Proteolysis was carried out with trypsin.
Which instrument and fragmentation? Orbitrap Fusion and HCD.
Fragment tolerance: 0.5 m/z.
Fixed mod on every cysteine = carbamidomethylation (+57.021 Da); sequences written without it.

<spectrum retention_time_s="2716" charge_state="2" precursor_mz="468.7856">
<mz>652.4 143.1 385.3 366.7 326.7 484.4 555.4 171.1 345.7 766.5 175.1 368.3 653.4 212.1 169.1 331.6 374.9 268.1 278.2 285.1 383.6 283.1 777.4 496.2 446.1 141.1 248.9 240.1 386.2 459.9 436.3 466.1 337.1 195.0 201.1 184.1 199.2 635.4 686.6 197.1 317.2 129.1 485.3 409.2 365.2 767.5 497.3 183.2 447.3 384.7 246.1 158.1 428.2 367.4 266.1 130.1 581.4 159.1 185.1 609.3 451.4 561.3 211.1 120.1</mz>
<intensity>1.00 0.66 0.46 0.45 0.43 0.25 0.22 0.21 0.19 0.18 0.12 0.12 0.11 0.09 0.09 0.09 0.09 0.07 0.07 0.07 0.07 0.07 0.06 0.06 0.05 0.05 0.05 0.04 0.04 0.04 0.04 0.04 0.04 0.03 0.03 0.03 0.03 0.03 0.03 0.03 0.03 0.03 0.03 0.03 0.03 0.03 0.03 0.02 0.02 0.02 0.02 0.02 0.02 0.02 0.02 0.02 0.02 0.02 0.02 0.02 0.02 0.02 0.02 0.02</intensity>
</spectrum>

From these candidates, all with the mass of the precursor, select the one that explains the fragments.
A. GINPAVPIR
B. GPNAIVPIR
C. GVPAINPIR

Select A (GINPAVPIR). Matching the b and y ions to the spectrum gives 11 for A, 3 for B and 2 for C.

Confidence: 99%
Peaks accounted for: 175.1 y1 | 385.3 y3 | 484.4 y4 | 555.4 y5 | 652.4 y6 | 326.7 y6++ | 766.5 y7 | 171.1 b2 | 285.1 b3 | 158.1 y1-NH3 | 368.3 y3-NH3 | 635.4 y6-NH3 | 268.1 b3-NH3 | 365.2 b4-NH3 | 436.3 b5-NH3 | 143.1 a2 | 386.2 y3 iso1 | 485.3 y4 iso1 | 653.4 y6 iso1 | 767.5 y7 iso1